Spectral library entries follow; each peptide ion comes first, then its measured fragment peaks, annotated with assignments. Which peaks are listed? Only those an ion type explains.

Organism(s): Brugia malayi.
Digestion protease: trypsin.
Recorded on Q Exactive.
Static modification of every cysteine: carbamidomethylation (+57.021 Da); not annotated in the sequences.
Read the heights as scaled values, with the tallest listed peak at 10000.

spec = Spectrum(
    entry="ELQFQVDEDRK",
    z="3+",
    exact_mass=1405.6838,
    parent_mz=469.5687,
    peakList={101.071: (6611, "immonium Q"), 102.055: (1982, "a1"), 120.080: (10000, "immonium F"), 129.102: (2764, "y1-H2O"), 130.086: (1940, "y1-NH3"), 147.112: (1932, "y1"), 215.138: (4272, "a2"), 225.122: (3232, "b2-H2O"), 242.149: (984, "internal-LQ"), 243.133: (713, "b2"), 245.076: (657, "internal-DE"), 248.138: (1083, "internal-QF-CO"), 276.133: (2233, "internal-QF"), 286.187: (678, "y2-NH3"), 303.212: (2410, "y2"), 331.657: (1085, "y5²⁺"), 353.180: (2954, "b3-H2O"), 381.191: (1378, "y6²⁺"), 418.238: (1460, "y3"), 436.215: (1271, "y7-H2O²⁺"), 436.708: (1804, "y7-NH3²⁺"), 445.221: (980, "y7²⁺"), 501.235: (1207, "b4-NH3"), 518.754: (5728, "y8²⁺"), 547.281: (2484, "y4"), 573.778: (1246, "y9-H2O²⁺"), 574.271: (5957, "y9-NH3²⁺"), 582.783: (1807, "y9²⁺"), 644.295: (737, "y5-H2O"), 662.307: (4648, "y5"), 761.377: (3538, "y6"), 872.404: (809, "y7-NH3"), 889.436: (786, "y7")}
)
P(correct): 0.99

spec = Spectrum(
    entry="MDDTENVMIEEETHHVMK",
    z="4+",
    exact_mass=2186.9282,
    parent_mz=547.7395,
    peakList={102.055: (3205, "immonium E"), 104.053: (10000, "immonium M"), 110.071: (8282, "immonium H"), 129.102: (4862, "y1-H2O"), 130.086: (2582, "y1-NH3"), 147.112: (3534, "y1"), 199.071: (1124, "internal-DT-H2O"), 209.139: (2009, "internal-HV-CO"), 213.086: (940, "internal-TE-H2O"), 215.138: (1713, "internal-IE-CO"), 217.081: (1202, "internal-DT"), 217.136: (4479, "internal-MI-CO"), 231.061: (958, "internal-DD"), 231.097: (1934, "internal-TE"), 237.134: (2039, "internal-HV"), 239.113: (702, "internal-TH"), 241.081: (1263, "internal-EE-H2O"), 243.133: (1391, "internal-IE"), 245.131: (1005, "internal-MI"), 247.074: (1251, "b2"), 259.091: (777, "internal-EE"), 275.124: (803, "internal-HH"), 278.152: (1788, "y2"), 314.097: (1296, "internal-DDT-H2O"), 332.108: (772, "internal-DDT"), 345.139: (609, "internal-TEN"), 362.100: (1391, "b3"), 377.220: (661, "y3"), 445.138: (704, "b4-H2O"), 463.147: (1024, "b4"), 505.737: (762, "y8²⁺"), 514.278: (1756, "y4"), 561.253: (1465, "y9-H2O²⁺"), 570.259: (2120, "y9²⁺"), 574.179: (629, "b5-H2O"), 592.189: (863, "b5"), 626.800: (3758, "y10²⁺"), 651.337: (602, "y5"), 692.320: (2989, "y11²⁺"), 706.232: (1712, "b6"), 752.385: (736, "y6"), 805.299: (979, "b7"), 881.428: (614, "y7"), 1010.469: (1187, "y8")}
)
P(correct): 0.99

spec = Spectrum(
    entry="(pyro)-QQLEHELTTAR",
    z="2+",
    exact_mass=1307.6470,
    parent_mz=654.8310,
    peakList={101.071: (985, "immonium Q"), 102.055: (1637, "immonium E"), 110.071: (10000, "immonium H"), 112.087: (1106, "immonium R-NH3"), 145.097: (671, "internal-TA-CO"), 155.081: (1227, "internal-TA-H2O"), 158.092: (1142, "y1-NH3"), 173.092: (1306, "internal-TA"), 175.118: (5632, "y1"), 187.144: (914, "internal-LT-CO"), 212.102: (1413, "a2"), 215.139: (865, "internal-LT"), 239.113: (1298, "internal-EH-CO"), 240.097: (4804, "b2"), 243.133: (1432, "internal-LE"), 246.155: (1489, "y2"), 249.098: (1962, "internal-EH-H2O"), 267.108: (3089, "internal-EH"), 330.178: (804, "y3-NH3"), 347.203: (1170, "y3"), 353.181: (2067, "b3"), 378.139: (750, "internal-EHE-H2O"), 396.148: (682, "internal-EHE"), 414.220: (2936, "y7²⁺"), 448.250: (2916, "y4"), 561.335: (4935, "y5"), 591.285: (3372, "a5"), 619.280: (2608, "b5"), 646.317: (2101, "precursor-NH3²⁺"), 690.375: (6972, "y6"), 720.332: (829, "a6"), 748.322: (1536, "b6"), 827.434: (4434, "y7"), 956.475: (1889, "y8"), 962.452: (747, "b8")}
)
P(correct): 0.99

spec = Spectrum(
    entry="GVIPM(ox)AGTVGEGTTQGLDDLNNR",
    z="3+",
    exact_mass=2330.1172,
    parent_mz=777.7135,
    peakList={101.071: (1665, "immonium Q"), 102.055: (980, "immonium E"), 112.087: (872, "immonium R-NH3"), 129.102: (4265, "a2"), 141.065: (943, "internal-GT-H2O"), 143.117: (1510, "internal-GL-CO"), 157.096: (3115, "b2"), 158.091: (1237, "y1-NH3"), 159.076: (1414, "internal-GT"), 169.059: (666, "internal-GE-H2O"), 171.112: (742, "internal-GL"), 175.118: (3401, "y1"), 186.087: (614, "internal-QG"), 187.070: (1659, "internal-GE"), 201.122: (897, "internal-TV"), 212.102: (1361, "internal-TQ-H2O"), 229.117: (648, "internal-LD"), 230.112: (1650, "internal-TQ"), 245.094: (4644, "internal-PM(ox)"), 270.180: (1527, "b3"), 272.133: (1174, "y2-NH3"), 289.160: (1534, "y2"), 316.131: (2222, "internal-PM(ox)A"), 373.151: (1194, "internal-PM(ox)AG"), 386.176: (998, "y3-NH3"), 403.203: (2786, "y3"), 474.199: (739, "internal-PM(ox)AGT"), 516.286: (6929, "y4"), 573.269: (1086, "internal-PM(ox)AGTV"), 631.312: (5093, "y5"), 729.311: (635, "y6-NH3"), 746.338: (6968, "y6"), 859.422: (2057, "y7"), 916.443: (10000, "y8"), 1027.474: (1788, "y9-NH3"), 1031.472: (2632, "y20²⁺"), 1044.501: (2195, "y9"), 1145.547: (1932, "y10"), 1303.612: (1064, "y12"), 1489.678: (676, "y14")}
)
P(correct): 0.99